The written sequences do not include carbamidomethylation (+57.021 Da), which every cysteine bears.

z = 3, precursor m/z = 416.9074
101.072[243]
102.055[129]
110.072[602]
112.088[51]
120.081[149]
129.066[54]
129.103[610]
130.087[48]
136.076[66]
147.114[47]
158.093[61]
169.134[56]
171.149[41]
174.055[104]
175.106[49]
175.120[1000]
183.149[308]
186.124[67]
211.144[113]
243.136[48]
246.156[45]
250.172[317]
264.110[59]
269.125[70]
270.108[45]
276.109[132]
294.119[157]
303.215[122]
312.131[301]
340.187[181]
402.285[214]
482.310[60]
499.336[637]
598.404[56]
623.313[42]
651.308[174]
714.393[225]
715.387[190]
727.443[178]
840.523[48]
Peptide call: SSHPIEVPVKR (0.99)
Molecular formula: C55H93N17O16; Error: +1.4 ppm; Share of listed intensity explained: 68%; Backbone bonds with an ion: 8 of 10; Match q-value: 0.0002; Source protein: Aminopeptidase (NCU09228, Q7S394); Residues: 475-485; Observed mass: 1247.700 Da; Residues the ladder does not order: S1-H3
Labelled peaks: 102.055 (imm E), 110.072 (imm H), 112.088 (imm R-NH3), 158.093 (y1-NH3), 175.120 (y1), 183.149 (internal PI-CO), 211.144 (internal PI), 243.136 (internal IE), 250.172 (y4++), 294.119 (b3-H2O), 303.215 (y2), 312.131 (b3), 340.187 (internal PIE), 402.285 (y3), 482.310 (y4-NH3), 499.336 (y4), 598.404 (y5), 623.313 (a6), 651.308 (b6), 727.443 (y6), 840.523 (y7)

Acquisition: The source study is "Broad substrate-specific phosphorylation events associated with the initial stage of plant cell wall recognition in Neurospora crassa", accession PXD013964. Source organism: Neurospora crassa. The protease here was trypsin. These spectra were measured on Q Exactive.